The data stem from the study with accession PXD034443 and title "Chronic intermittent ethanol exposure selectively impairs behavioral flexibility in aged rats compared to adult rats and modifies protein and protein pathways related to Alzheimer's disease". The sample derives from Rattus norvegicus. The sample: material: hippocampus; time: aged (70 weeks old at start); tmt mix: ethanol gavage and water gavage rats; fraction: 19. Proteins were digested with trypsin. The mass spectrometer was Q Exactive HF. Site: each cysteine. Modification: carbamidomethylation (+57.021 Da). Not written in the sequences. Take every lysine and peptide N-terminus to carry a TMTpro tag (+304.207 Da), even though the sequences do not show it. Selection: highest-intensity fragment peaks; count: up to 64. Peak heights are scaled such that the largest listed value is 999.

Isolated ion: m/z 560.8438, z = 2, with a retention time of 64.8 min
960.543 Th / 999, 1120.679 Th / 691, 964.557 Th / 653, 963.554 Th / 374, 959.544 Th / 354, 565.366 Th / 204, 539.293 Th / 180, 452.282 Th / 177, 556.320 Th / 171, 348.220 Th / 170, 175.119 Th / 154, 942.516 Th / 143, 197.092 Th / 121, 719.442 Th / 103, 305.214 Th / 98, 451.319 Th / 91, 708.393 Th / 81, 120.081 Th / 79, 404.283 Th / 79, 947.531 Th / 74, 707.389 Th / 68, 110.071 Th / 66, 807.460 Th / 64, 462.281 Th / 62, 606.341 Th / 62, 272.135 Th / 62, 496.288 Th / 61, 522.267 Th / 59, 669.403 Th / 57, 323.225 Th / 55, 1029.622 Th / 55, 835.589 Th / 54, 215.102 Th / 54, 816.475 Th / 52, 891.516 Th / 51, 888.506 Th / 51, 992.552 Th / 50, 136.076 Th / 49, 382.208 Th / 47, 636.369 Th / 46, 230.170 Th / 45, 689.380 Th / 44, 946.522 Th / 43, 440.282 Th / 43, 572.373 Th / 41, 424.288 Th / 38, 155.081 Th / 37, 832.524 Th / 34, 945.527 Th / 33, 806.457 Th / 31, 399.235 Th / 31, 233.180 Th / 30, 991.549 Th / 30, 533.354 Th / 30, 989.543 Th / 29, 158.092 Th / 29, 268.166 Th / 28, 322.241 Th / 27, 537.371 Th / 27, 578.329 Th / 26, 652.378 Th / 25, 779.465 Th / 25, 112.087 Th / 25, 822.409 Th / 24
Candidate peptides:
- FIPGLNR (prob. 98%)
Calculated monoisotopic mass: 1119.6725 Da
Precursor mass error: +0.5 ppm
Share of listed intensity explained: 31%
Cleavages seen: 5 of 6
Protein match: General receptor for phosphoinositides 1-associated scaffold protein (Tamalin, Q8R4T5)
Organism: Rattus norvegicus
Observed mass: 1119.673 Da
Order not shown by the fragments: P3-G4
What each peak is: 112.09 immonium R-NH3 | 120.08 immonium F | 158.09 y1-NH3 | 175.12 y1 | 272.14 y2-NH3 | 305.21 cleaved tag | 424.29 a1 | 452.28 b1 | 537.37 a2 | 539.29 y5-NH3 | 556.32 y5 | 565.37 b2 | 652.38 y6-NH3 | 669.40 y6 | 719.44 b4 | 832.52 b5 | 1120.68 parent